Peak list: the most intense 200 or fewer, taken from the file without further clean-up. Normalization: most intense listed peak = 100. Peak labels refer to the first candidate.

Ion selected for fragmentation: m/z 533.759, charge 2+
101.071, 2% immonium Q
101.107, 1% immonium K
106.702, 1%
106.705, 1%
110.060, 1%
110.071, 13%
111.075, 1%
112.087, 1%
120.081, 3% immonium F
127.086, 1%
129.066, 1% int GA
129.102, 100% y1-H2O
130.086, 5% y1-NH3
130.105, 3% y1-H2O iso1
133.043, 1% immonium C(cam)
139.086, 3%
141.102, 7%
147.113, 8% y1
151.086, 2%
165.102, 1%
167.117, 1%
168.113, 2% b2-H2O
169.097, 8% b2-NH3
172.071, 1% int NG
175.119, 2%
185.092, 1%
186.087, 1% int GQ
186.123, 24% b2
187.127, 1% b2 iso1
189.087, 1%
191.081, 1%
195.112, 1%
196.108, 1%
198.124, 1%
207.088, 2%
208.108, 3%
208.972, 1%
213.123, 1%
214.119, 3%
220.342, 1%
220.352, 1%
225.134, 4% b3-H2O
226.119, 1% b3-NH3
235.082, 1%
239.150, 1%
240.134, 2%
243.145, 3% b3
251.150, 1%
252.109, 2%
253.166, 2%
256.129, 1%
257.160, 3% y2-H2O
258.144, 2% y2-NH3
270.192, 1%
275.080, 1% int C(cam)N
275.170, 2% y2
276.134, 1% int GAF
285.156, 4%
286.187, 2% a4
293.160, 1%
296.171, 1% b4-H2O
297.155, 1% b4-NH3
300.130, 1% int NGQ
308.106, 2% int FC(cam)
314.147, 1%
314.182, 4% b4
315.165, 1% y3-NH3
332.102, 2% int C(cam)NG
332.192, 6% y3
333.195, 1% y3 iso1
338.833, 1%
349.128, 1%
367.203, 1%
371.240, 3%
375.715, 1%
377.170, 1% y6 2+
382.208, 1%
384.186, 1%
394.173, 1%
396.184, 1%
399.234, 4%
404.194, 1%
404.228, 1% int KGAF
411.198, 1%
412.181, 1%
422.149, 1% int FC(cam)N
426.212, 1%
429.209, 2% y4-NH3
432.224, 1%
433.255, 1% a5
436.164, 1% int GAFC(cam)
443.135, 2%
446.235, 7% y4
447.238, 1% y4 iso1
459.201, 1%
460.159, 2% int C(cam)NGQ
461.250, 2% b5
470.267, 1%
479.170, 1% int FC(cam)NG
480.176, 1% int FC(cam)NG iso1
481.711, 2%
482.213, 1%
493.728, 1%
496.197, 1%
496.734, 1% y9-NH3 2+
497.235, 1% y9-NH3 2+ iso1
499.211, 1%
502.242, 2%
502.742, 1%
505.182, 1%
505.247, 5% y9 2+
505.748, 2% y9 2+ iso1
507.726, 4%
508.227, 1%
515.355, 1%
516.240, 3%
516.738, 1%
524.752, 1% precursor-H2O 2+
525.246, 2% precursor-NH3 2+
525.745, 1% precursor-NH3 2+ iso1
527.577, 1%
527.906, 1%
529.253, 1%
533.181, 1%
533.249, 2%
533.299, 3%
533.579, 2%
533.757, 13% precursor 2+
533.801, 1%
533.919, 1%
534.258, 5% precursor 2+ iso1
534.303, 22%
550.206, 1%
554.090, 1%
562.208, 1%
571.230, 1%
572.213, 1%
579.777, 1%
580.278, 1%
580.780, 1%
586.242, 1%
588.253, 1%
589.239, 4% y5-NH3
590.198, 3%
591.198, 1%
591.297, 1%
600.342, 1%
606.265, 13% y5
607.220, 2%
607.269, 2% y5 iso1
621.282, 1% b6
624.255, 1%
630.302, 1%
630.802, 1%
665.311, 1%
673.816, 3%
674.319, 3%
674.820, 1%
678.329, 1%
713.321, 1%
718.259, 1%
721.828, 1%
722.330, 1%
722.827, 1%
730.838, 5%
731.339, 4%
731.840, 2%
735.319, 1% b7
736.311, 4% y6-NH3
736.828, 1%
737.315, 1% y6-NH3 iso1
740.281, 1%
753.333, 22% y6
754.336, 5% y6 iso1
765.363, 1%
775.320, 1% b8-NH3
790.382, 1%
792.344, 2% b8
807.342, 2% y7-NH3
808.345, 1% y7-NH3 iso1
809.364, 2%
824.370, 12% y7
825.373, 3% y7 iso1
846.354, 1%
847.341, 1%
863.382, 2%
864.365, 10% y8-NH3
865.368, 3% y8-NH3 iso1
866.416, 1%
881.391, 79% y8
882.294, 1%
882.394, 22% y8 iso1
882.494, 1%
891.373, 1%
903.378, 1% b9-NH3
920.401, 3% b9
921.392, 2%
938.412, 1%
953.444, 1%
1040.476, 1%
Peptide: GKGAFC(cam)NGQK, probability 0.99
Formula: C44H71N15O14S; Explained intensity: 71%; Backbone bonds with an ion: 9 of 9; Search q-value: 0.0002; Neutral mass: 1065.503 Da; Stretches of unproven order: none

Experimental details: Sample: Homo sapiens. Digestion enzyme: trypsin. MS instrument: Q Exactive | fragmentation: HCD.